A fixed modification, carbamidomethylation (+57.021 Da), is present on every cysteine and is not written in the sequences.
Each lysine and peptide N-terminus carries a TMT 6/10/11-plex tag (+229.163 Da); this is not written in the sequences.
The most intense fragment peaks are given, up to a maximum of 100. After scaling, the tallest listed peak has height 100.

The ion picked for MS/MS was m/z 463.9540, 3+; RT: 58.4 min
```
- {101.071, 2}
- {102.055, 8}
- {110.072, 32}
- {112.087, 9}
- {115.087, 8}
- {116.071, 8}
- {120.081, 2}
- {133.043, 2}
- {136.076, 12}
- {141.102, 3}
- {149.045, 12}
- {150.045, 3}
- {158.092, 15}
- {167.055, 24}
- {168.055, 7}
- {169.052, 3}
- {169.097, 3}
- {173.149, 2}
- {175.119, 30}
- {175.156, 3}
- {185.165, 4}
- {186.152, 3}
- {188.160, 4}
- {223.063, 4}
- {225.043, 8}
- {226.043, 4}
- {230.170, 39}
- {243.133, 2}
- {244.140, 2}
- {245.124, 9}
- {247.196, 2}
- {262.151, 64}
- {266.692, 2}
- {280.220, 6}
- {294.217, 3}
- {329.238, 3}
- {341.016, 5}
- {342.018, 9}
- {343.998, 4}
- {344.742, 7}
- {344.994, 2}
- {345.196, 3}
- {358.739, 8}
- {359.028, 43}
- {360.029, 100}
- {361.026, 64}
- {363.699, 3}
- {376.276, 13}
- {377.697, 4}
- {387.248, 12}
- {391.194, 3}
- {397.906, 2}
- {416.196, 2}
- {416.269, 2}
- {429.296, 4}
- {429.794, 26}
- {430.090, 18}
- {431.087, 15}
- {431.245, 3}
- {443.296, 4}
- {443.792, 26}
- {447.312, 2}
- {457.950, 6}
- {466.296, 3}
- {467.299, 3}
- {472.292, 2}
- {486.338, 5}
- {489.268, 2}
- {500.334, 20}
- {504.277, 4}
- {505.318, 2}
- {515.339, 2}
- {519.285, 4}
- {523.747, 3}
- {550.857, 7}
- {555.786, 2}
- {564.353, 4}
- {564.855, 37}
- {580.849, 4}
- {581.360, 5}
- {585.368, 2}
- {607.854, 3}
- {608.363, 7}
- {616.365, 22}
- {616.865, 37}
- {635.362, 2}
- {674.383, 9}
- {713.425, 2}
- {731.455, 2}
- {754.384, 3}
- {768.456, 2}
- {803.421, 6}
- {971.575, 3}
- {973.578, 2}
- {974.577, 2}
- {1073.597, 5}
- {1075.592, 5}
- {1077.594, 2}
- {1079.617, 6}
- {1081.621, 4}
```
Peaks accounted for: 175.119 [y1 +R]; 262.151 [y2 +S]; 391.194 [y3 +E]; 504.277 [y4 +L]; 674.383 [y6 +GI]; 803.421 [y7 +E]; 294.217 [b1^2+ +K]; 358.739 [b2^2+ +E]; 387.248 [b3^2+ +G]; 443.792 [b4^2+ +I]; 500.334 [b5^2+ +L]; 564.855 [b6^2+ +E]; 158.092 [y1-NH3]; 244.140 [y2-H2O]; 245.124 [y2-NH3]; 457.950 [parent-H2O^3+]; 102.055 [E immonium]; 112.087 [R-NH3 immonium]; 230.170 [cleaved tag]
Peptide: KEGILESR
Est. probability: 0.99
PTMs: only the fixed ones | Chemical formula: C55[13C]8H110N14[15N]2O18 | Monoisotopic mass: 1388.8393 Da | Precursor error: +0.6 ppm | Explained intensity: 32% | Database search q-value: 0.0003 | Residues whose order the peaks leave open: none

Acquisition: The biological material was derived from Canis lupus familiaris. The sample: material: cerebrospinal fluid. Proteolysis: trypsin. Spectra from Q Exactive Plus.